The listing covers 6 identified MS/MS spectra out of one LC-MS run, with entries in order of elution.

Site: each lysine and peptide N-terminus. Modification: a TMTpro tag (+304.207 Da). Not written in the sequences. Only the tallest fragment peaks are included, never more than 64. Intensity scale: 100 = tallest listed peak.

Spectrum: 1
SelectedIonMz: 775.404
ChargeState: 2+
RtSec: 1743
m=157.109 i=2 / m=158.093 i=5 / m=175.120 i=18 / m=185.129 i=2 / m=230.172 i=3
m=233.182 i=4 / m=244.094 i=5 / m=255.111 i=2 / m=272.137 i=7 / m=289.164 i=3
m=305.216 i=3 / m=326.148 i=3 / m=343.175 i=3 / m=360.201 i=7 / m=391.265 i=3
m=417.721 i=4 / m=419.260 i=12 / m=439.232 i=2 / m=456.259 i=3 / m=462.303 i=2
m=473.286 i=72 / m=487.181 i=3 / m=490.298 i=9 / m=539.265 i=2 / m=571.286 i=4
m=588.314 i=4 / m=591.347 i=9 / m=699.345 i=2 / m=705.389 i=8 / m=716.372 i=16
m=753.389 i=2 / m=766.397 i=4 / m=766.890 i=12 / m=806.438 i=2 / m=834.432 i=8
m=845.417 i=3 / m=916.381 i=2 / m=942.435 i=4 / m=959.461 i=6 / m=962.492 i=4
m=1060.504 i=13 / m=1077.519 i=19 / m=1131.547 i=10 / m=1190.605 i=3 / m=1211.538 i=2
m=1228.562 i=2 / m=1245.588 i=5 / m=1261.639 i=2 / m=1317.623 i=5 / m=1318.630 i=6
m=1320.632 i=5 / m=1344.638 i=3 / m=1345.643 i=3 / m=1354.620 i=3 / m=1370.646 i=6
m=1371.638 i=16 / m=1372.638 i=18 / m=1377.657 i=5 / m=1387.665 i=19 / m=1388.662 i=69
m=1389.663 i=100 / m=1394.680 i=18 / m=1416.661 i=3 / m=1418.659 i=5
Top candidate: NATNEQDLANR
How sure: confident, 99%
Precursor neutral mass: 1548.793 Da
Fragment ions:
157.11	y1-H2O
158.09	y1-NH3
175.12	y1
185.13	int. LA
244.09	int. NE
272.14	y2-NH3
289.16	y2
305.22	whole tag
343.18	y3-NH3
360.20	y3
391.27	a1
419.26	b1
456.26	y4-NH3
462.30	a2
473.29	y4
487.18	int. NEQD
490.30	b2
571.29	y5-NH3
588.31	y5
591.35	b3
699.35	y6-NH3
705.39	b4
716.37	y6
766.40	precursor-H2O++
766.89	precursor-NH3++
806.44	a5
834.43	b5
845.42	y7
942.44	y8-NH3
959.46	y8
962.49	b6
1060.50	y9
1077.52	b7
1131.55	y10
1190.61	b8
1261.64	b9

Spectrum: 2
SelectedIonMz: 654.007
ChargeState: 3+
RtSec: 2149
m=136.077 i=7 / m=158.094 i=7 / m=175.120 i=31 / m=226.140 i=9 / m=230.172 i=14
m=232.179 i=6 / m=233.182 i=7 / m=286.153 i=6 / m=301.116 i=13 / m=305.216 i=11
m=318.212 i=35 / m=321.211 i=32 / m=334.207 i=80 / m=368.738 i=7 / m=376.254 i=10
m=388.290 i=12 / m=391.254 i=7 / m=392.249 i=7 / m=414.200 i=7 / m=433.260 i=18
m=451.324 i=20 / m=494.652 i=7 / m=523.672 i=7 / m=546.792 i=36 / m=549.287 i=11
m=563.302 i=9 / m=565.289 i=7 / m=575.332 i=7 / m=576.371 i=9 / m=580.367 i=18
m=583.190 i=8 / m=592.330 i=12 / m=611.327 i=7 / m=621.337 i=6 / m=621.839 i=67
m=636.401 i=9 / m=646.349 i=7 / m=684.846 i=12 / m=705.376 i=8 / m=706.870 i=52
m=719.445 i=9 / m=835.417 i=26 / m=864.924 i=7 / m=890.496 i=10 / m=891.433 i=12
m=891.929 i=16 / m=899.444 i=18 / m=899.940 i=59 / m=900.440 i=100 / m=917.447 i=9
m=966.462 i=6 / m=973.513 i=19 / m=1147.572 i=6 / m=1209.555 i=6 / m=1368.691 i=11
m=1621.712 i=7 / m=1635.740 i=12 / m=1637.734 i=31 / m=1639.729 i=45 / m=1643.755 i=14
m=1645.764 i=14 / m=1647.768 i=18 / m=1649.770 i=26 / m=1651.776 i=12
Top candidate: SAEGGEMEEREK
How sure: probable, 90%
Precursor neutral mass: 1958.999 Da
Fragment ions:
305.22	whole tag
368.74	y3++
392.25	b1
433.26	y4++
451.32	y1
563.30	y6++
580.37	y2
592.33	b3
684.85	y9++
719.45	y3-NH3
835.42	b6
966.46	b7
1368.69	y9

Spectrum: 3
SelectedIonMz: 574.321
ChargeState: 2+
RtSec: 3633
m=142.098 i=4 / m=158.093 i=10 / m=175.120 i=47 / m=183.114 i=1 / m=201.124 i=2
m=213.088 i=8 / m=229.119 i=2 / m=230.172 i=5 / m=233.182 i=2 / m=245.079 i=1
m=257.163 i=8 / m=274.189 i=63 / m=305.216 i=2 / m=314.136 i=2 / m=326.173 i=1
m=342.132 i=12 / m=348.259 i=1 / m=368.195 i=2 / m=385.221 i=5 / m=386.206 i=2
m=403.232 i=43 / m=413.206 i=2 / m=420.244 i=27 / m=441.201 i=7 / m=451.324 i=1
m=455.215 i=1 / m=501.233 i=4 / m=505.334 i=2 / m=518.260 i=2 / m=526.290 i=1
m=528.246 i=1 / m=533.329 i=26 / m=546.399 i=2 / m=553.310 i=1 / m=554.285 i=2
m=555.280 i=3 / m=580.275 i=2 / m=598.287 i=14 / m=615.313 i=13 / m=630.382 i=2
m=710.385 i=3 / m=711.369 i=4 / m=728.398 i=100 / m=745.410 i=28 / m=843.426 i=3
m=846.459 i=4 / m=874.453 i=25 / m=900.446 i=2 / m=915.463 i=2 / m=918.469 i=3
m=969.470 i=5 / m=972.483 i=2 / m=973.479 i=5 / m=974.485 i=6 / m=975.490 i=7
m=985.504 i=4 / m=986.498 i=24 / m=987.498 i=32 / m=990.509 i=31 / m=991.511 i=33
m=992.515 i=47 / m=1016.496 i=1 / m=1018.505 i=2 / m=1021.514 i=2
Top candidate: DLPDEVR
How sure: confident, 99%
Precursor neutral mass: 1146.627 Da
Fragment ions:
158.09	y1-NH3
175.12	y1
201.12	int. EV-CO
213.09	int. PD
229.12	int. EV
245.08	int. DE
257.16	y2-NH3
274.19	y2
305.22	whole tag
326.17	int. LPD
342.13	int. PDE
385.22	y3-H2O
386.21	y3-NH3
403.23	y3
420.24	b1
441.20	int. PDEV
455.22	int. LPDE
501.23	y4-NH3
505.33	a2
518.26	y4
533.33	b2
598.29	y5-NH3
615.31	y5
630.38	b3
710.39	y6-H2O
711.37	y6-NH3
728.40	y6
745.41	b4
846.46	a5
874.45	b5

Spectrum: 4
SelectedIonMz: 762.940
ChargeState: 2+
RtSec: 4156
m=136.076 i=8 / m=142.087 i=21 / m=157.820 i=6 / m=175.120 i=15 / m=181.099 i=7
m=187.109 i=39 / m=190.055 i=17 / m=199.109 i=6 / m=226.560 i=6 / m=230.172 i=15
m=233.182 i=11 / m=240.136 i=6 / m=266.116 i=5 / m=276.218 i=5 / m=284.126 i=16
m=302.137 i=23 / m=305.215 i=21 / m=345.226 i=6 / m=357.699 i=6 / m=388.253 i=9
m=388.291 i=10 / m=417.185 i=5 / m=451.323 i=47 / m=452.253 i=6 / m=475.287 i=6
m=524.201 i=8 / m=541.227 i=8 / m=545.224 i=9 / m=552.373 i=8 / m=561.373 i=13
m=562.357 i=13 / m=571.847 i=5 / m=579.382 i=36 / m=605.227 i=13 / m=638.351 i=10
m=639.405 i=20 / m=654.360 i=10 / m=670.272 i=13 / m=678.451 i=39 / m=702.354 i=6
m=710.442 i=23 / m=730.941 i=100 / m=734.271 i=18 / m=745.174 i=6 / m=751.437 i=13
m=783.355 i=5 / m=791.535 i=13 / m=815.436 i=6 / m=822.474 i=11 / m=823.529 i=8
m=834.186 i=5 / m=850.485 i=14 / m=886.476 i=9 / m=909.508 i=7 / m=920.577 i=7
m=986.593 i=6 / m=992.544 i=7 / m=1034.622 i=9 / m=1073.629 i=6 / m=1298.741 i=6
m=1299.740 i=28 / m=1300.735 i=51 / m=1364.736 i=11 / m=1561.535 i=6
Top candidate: M[Oxidation]SYIASTK
How sure: confident, 99%
Precursor neutral mass: 1523.865 Da
Fragment ions:
136.08	imm(Y)
305.22	whole tag
451.32	y1
452.25	b1
475.29	b2-CH4SO
552.37	y2
638.35	b3-CH4SO
639.41	y3
702.35	b3
710.44	y4
730.94	precursor-CH4SO++
751.44	b4-CH4SO
815.44	b4
822.47	b5-CH4SO
823.53	y5
886.48	b5
909.51	b6-CH4SO
986.59	y6
1073.63	y7

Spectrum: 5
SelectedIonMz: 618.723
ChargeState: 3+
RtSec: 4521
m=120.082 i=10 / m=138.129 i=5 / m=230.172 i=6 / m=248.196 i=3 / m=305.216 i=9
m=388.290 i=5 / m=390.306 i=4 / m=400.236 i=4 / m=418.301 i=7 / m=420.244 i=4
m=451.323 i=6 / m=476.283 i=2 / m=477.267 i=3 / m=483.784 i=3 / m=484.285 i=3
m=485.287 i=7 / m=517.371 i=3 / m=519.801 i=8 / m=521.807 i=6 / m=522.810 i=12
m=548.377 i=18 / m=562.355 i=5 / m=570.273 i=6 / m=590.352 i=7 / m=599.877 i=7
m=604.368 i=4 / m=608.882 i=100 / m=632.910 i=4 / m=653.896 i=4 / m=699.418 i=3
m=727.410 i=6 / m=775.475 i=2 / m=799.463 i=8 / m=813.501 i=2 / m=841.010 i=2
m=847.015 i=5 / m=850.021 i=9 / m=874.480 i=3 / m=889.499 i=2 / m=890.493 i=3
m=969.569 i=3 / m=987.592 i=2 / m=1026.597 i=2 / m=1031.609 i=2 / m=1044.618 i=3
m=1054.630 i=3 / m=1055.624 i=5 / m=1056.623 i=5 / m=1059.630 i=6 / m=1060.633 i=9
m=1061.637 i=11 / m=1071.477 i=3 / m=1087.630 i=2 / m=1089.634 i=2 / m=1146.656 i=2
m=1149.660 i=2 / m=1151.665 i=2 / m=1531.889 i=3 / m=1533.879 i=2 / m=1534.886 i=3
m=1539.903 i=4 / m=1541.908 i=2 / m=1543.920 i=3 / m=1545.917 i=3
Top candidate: DGIHFKPK
How sure: confident, 99%
Precursor neutral mass: 1853.147 Da
Fragment ions:
120.08	imm(F)
305.22	whole tag
420.24	b1
451.32	y1
477.27	b2
548.38	y2
562.36	a3
590.35	b3
632.91	y5++
653.90	b6++
699.42	a4
727.41	b4
874.48	b5

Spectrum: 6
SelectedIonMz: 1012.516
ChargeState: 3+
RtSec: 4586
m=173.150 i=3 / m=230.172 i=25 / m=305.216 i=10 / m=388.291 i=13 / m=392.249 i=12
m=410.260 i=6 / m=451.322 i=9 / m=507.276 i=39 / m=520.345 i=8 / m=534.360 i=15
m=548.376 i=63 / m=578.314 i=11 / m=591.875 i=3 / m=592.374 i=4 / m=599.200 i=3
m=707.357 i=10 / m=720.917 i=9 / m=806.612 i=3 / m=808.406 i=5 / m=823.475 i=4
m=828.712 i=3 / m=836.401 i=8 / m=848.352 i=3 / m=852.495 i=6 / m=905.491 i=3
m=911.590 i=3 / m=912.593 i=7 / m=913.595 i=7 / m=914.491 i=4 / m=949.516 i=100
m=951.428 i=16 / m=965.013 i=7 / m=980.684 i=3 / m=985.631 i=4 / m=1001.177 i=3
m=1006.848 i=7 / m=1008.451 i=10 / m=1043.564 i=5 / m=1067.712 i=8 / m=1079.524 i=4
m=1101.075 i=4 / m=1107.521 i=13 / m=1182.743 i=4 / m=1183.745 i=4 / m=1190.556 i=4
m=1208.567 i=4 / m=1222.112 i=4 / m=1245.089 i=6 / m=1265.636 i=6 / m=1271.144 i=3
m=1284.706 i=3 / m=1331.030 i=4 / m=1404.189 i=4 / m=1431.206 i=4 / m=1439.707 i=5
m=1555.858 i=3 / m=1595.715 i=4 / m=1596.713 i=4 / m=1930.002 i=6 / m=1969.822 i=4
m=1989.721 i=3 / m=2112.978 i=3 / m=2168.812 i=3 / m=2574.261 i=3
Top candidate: SDAEEDGVTGSQDEEDSKPK
How sure: confident, 99%
Precursor neutral mass: 3034.526 Da
Fragment ions:
305.22	whole tag
392.25	b1
451.32	y1
507.28	b2
520.35	int. SK
534.36	y4++
548.38	y2
578.31	b3
591.88	y5++
592.37	y5++ 13C
707.36	b4
720.92	y7++
808.41	a5
836.40	b5
905.49	y11-H2O++
914.49	y11++
951.43	b6
965.01	y12++
980.68	y3
1006.85	precursor-NH3+++
1008.45	b7
1067.71	y4
1079.52	a8
1107.52	b8
1182.74	y5
1183.75	y5 13C
1190.56	b9-H2O
1208.57	b9
1555.86	y8
1595.72	b13
1596.71	b13 13C

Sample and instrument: The sample under study is from Mus musculus. The sample: run type: fraction series; material: hippocampus; fraction: 15. Cleavage enzyme: trypsin. Measured on Orbitrap Exploris 480 (HCD).